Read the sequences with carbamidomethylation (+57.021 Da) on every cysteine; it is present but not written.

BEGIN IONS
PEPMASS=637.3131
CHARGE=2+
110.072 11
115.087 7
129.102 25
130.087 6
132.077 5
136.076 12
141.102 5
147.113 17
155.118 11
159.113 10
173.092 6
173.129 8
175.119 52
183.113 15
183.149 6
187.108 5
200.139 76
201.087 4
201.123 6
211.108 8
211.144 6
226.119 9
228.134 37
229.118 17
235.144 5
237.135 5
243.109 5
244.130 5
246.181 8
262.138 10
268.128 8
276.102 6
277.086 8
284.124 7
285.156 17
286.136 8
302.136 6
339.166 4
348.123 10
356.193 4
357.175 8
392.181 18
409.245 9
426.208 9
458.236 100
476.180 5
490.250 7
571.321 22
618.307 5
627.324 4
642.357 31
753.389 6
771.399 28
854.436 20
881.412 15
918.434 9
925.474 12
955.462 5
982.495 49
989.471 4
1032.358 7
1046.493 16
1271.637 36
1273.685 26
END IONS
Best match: NLGAM(ox)EAIPADR - 0.99
Modified residues: oxidation on M5; Molecular formula: C52H88N16O19S; Mass error: -1.2 ppm; Share of listed intensity explained: 60%; Cleavages seen: 8 of 11; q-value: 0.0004; Measured neutral mass: 1272.612 Da
Fragment annotation: 173.092 [internal EA-CO], 175.119 [y1], 183.149 [internal IP-CO], 200.139 [a2], 201.087 [internal EA], 211.108 [b2-NH3], 211.144 [internal IP], 228.134 [b2], 268.128 [b3-NH3], 276.102 [internal GAM(ox)], 277.086 [internal M(ox)E], 284.124 [internal PAD], 285.156 [b3], 339.166 [b4-NH3], 348.123 [internal AM(ox)E], 356.193 [b4], 458.236 [y4], 571.321 [y5], 642.357 [y6], 753.389 [y7-H2O], 771.399 [y7], 854.436 [y8-CH4SO], 918.434 [y8], 925.474 [y9-CH4SO], 982.495 [y10-CH4SO], 989.471 [y9], 1046.493 [y10]

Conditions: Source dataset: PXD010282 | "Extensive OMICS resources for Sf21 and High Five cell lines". Species listed for the study: Spodoptera frugiperda and Trichoplusia ni. Experimental condition: strain: Sf21; material: cells; extract: tryptic peptides, high pH reversed-phase prefractionated; method: MaxQuant Andromeda peak list, HCD FTMS. Enzyme: trypsin. Fragment peaks have been charge-reduced to 1+ wherever their charge could be determined.